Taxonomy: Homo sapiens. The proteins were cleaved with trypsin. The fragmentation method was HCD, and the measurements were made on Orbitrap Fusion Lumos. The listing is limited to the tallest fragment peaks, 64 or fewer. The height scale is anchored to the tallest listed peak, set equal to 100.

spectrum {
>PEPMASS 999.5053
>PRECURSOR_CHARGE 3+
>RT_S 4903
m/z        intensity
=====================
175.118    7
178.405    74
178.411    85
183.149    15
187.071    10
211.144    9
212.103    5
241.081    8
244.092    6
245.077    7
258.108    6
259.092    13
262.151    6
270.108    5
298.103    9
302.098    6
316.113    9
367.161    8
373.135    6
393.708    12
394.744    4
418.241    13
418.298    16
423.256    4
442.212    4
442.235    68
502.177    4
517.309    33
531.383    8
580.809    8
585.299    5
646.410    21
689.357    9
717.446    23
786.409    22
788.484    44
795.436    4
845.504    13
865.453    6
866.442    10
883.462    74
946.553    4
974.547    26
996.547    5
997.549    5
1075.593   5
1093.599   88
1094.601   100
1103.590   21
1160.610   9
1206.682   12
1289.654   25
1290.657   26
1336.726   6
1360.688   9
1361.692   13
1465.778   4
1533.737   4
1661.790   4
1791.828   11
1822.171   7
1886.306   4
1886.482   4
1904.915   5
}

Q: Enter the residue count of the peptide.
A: 27 residues.

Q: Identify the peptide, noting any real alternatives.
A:
* (tmtpro)-LLDAAGEEGEAGDEELPLPPGDVGVSR (very strong)

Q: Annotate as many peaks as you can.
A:
175.118,y_1
183.149,LP-CO internal
187.071,DA internal
211.144,LP internal
241.081,EE-H2O internal
244.092,AGD internal
245.077,DE internal
258.108,DAA internal
259.092,EE internal
262.151,y_2
270.108,PGD internal
298.103,GEE-H2O internal
302.098,GDE internal
316.113,GEE internal
367.161,PPGD internal
373.135,GEEG internal
393.708,y_8++
418.241,y_4
418.298,b_1
442.235,y_9++
517.309,y_5
531.383,b_2
646.410,b_3
689.357,y_7
717.446,b_4
786.409,y_8
788.484,b_5
845.504,b_6
865.453,y_9-H2O
866.442,y_9-NH3
883.462,y_9
946.553,a_7
974.547,b_7
996.547,y_10
997.549,y_10 isotope
1075.593,y_11-H2O
1093.599,y_11
1094.601,y_11 isotope
1103.590,b_8
1160.610,b_9
1206.682,y_12
1289.654,b_10
1290.657,b_10 isotope
1360.688,b_11
1361.692,b_11 isotope
1661.790,b_14

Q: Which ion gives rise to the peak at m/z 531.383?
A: m/z 531.383 is labelled b_2, which refers to the first 2 residues (LL), charge 1+.

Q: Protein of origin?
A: Phosphatidylinositol 4-kinase type 2-beta (PI4K2B, Q8TCG2), residues 49 to 75.

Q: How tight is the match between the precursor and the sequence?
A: Expected m/z 999.5055; deviation -0.2 ppm.

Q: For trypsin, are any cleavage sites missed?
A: Zero missed sites.